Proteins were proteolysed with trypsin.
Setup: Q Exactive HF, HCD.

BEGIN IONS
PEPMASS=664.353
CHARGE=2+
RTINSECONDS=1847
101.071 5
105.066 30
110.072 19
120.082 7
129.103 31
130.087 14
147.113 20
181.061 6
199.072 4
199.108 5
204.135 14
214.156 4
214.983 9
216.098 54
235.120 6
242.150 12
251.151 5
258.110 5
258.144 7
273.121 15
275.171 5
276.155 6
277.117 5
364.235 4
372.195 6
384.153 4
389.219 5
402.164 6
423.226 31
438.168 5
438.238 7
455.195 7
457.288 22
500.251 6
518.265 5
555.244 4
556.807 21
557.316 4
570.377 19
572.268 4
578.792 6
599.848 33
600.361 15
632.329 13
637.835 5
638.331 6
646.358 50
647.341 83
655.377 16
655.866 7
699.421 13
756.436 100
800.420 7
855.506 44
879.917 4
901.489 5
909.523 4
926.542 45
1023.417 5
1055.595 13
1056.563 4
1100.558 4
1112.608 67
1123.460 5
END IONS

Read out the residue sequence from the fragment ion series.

The 2+ precursor ion, m/z 664.353, has neutral mass 1326.691 Da.

Starting from water plus a proton (19.018), the y series reads from the C-terminus:
y1 147.113: +128.095 = K
y2 204.135: +57.022 = G
y4 457.288: +253.153 = a gap that could be P + R
y5 570.377: +113.089 = L/I
y6 699.421: +129.044 = E
y7 756.436: +57.015 = G
y8 855.506: +99.070 = V
y9 926.542: +71.036 = A
y10 1055.595: +129.053 = E
y11 1112.608: +57.013 = G
MH+ exceeds the last y ion by 215.09, corresponding to a gap that could be N + T, or Q + S

Beginning at a proton (1.007), read the b ions from the N-terminus:
b2 216.098: +215.091 = a gap that could be N + T, or Q + S
b3 273.121: +57.023 = G
b4 402.164: +129.043 = E
b6 572.268: +170.104 = a gap that could be A + V, or G + L/I

That gives [215.091]GEAVGEL[253.153]GK; these steps do not settle the rest. Each L may be isoleucine.

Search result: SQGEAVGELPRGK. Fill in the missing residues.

215.091: SQ, 215.091 by calculation
253.153: PR, 253.154 by calculation
Calculated mass 1326.689 Da; observed 1326.691 Da.

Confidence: 0.99
Annotated peaks:
y7 756.436
y11 1112.608
b2 216.098
y9 926.542
y8 855.506
y1-H2O 129.103
y4 457.288
y11²⁺ 556.807
y1 147.113
y5 570.377
b3 273.121
y2 204.135
y1-NH3 130.087
y10 1055.595
y6 699.421
b4 402.164
Q immonium 101.071
int(GEA) 258.110
b4-H2O 384.153
b6 572.268
b6-NH3 555.244
y9-NH3 909.523
b2-NH3 199.072